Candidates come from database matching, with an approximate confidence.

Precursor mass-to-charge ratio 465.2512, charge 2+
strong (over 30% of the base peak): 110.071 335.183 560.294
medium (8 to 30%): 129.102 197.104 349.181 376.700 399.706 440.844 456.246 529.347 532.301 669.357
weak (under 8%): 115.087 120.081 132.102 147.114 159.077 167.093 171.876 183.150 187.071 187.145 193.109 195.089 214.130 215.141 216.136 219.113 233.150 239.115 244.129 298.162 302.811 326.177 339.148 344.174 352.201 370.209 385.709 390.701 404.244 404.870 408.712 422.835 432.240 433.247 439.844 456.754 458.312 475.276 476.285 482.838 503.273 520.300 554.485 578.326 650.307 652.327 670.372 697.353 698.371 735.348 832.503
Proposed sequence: GRFAAGHTL, probability 99%
Mods: none; Chemical formula: C41H64N14O11; Calculated mass: 928.4879 Da; From protein: Phospholipid-transporting ATPase ABCA7 (ABCA7, Q8IZY2); Position in protein: 2014-2022
What each peak is: 132.102 is y1, 233.150 is y2, 370.209 is y3, 214.130 is b2, 432.240 is b4, 503.273 is b5, 560.294 is b6, 697.353 is b7, 349.181 is b7²⁺, 399.706 is b8²⁺, 215.141 is y2-H2O, 352.201 is y3-H2O, 197.104 is b2-NH3, 344.174 is b3-NH3, 390.701 is b8-H2O²⁺, 404.244 is a4, 475.276 is a5, 532.301 is a6, 669.357 is a7, 456.246 is p-H2O²⁺, 167.093 is GH-CO internal, 195.089 is GH internal, 219.113 is FA internal, 239.115 is HT internal, 110.071 is immonium H, 120.081 is immonium F

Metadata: This sample is of Homo sapiens origin. Recorded for this sample: material: peripheral blood mononuclear cells; clinical group: acute myeloid leukemia; extract: HLA-bound peptides (immunoprecipitation). The peptides went into the measurement without being digested by a protease. Fragmented using HCD.